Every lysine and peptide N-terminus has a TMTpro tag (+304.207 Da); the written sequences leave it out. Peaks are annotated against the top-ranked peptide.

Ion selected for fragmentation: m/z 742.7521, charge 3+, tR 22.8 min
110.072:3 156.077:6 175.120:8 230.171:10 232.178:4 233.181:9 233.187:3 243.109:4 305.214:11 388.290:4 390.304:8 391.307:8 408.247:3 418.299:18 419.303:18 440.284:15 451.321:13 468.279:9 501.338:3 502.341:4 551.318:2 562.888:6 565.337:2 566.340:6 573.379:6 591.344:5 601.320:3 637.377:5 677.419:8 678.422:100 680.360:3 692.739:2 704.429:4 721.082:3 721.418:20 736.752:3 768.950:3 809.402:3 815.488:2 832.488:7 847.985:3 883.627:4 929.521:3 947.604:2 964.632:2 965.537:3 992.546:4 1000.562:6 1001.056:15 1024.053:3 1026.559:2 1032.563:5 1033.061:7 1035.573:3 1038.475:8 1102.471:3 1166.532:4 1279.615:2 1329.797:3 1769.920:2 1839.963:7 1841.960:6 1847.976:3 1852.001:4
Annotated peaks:
451.32  y1 +K
883.63  y2 +K
562.89  y4^2 +QL
677.42  y6^2 +ND
468.28  b1 +Y
1102.47  b6
551.32  b2-64
680.36  b3-64
809.40  b4-64
1038.48  b6-64
1166.53  b7-64
1279.62  b8-64
440.28  a1
721.42  parent-64^3
305.21  intact tag
Suggested sequence: YM[Oxidation]EENDQLKK, 90%
Formula: C79[13C]21H163N17[15N]6O30S
Calculated monoisotopic mass: 2225.2184 Da
Bond coverage: 5 of 9
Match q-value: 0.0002
Protein match: B-cell receptor-associated protein 31 (Bcap31, Q61335)
Protein positions: 150-159
Neutral mass: 2225.234 Da
Order not fixed by the main ion series: M2-E4, N5-D6, Q7-L8

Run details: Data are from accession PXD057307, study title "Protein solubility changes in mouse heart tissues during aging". Origin (species): Mus musculus. Experimental condition: material: heart tissue; fraction: 31. Digestion protease: trypsin. Measured on Q Exactive HF (HCD).